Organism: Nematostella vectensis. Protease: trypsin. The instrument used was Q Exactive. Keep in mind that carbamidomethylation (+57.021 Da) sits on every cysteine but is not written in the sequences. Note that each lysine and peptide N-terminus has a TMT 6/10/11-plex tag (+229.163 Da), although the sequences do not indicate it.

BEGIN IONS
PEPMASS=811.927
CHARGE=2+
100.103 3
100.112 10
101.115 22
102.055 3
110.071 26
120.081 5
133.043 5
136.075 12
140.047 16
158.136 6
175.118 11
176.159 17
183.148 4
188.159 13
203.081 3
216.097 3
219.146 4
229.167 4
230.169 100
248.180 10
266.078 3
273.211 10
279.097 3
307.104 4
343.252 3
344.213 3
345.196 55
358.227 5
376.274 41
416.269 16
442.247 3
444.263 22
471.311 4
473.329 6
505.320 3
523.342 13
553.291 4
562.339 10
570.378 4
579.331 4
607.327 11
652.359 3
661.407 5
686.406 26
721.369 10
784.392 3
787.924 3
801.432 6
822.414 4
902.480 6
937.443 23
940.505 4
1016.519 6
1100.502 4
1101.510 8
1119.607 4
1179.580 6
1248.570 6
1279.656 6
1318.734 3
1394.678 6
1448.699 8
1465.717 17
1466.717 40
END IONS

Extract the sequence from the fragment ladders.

The neutral mass is 1621.839 Da for the 2+ precursor at m/z 811.927.

Beginning at water plus a proton (19.018), read the y ions from the C-terminus:
y1 376.274: +357.256 = K(+229.16)
y2 523.342: +147.068 = F
y3 686.406: +163.064 = Y
y4 801.432: +115.026 = D
y5 902.480: +101.048 = T
y6 1016.519: +114.039 = N
y7 1179.580: +163.061 = Y
Remainder from the last y ion to MH+: 443.27 = maybe D + V, after taking off the terminal +229.16; order not shown

The b series is read from the N-terminus and starts from a proton (1.007):
b1 345.196: +344.189 = D with the terminal +229.16
b2 444.263: +99.067 = V
b3 607.327: +163.064 = Y
b4 721.369: +114.042 = N
b5 822.414: +101.045 = T
b6 937.443: +115.029 = D
b7 1100.502: +163.059 = Y
What remains between the final b ion and the whole peptide (MH+, less water)? 504.33 = maybe F + K(+229.16); order not shown

The peptide that matches is DVYNTDYFK, with a calculated mass of 1621.839 Da.

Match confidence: 0.99
Peak annotations: imm(F) 120.08, imm(Y) 136.08, tag ion 230.17, b1 345.20, y1 376.27, a2 416.27, b2 444.26, y2 523.34, a3 579.33, b3 607.33, y3 686.41, b4 721.37, y4 801.43, b5 822.41, y5 902.48, b6 937.44, y6 1016.52, b7 1100.50, y7 1179.58